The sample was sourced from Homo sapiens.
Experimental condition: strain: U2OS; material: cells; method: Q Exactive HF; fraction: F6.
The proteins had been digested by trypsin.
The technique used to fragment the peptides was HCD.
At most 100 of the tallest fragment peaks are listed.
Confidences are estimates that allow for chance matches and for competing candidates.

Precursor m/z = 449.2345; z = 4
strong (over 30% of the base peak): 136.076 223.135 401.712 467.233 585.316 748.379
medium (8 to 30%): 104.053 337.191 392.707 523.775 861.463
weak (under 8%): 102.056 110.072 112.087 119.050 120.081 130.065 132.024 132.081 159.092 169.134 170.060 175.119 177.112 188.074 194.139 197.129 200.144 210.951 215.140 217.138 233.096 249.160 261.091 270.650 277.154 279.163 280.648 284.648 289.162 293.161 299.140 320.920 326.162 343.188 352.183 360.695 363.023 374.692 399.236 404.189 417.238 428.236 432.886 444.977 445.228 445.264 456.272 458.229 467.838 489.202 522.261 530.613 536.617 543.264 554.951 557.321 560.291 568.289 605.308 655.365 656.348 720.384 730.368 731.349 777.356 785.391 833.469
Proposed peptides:
- WRLEYLMELDGGRR, 99%
Modified residues: none
Formula: C79H124N24O22S
Monoisotopic mass: 1792.9043 Da
Error: +2.6 ppm
Explained intensity: 86%
Bond coverage: 11 of 13
Source protein: Zinc finger translocation-associated protein (ZFTA, C9JLR9)
Species: Homo sapiens
Residues whose order the peaks leave open: G11-R13
Peaks accounted for:
y1: 175.119
y4: 445.264
y4++: 223.135
y5: 560.291
y5++: 280.648
y6++: 337.191
y7++: 401.712
y8++: 467.233
y9++: 523.775
y10++: 605.308
y13+++: 536.617
b2: 343.188
b3: 456.272
b4: 585.316
b4++: 293.161
b5: 748.379
b5++: 374.692
b6: 861.463
y4-NH3: 428.236
y5-NH3: 543.264
y6-H2O: 655.365
y6-NH3: 656.348
y7-NH3: 785.391
y7-H2O++: 392.707
y8-H2O++: 458.229
b2-NH3: 326.162
b4-NH3: 568.289
b4-NH3++: 284.648
b5-H2O: 730.368
b5-NH3: 731.349
a4: 557.321
a5: 720.384
a6: 833.469
p-NH3++++: 444.977
ME-CO internal: 233.096
YL-CO internal: 249.160
ME internal: 261.091
YL internal: 277.154
RLE internal: 399.236
MELD internal: 489.202
Imm-E: 102.056
Imm-M: 104.053
Imm-R-NH3: 112.087
Imm-Y: 136.076
Imm-W: 159.092
p-NH3++++ iso1: 445.228